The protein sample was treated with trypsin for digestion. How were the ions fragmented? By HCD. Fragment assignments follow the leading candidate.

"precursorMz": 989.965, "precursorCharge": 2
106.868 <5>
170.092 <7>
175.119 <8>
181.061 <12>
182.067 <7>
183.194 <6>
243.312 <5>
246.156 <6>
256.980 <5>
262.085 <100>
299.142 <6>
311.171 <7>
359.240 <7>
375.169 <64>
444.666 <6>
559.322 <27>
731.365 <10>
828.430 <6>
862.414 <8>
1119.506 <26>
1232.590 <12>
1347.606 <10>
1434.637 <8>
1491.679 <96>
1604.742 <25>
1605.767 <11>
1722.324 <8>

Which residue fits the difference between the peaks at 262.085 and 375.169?
A difference of 113.084 is observed; it matches leucine or isoleucine (L/I), residue mass 113.084.

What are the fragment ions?
175.119 [y1], 246.156 [y2], 359.240 [y3], 559.322 [y5], 731.365 [y7], 862.414 [y8], 1119.506 [y10], 1232.590 [y11], 1347.606 [y12], 1434.637 [y13], 1491.679 [y14], 1604.742 [y15], 262.085 [b2], 375.169 [b3], 311.171 [b3-CH4SO]

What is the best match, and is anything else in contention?
NM[Oxidation]LLGSDLEQMGDAELAR [0.99]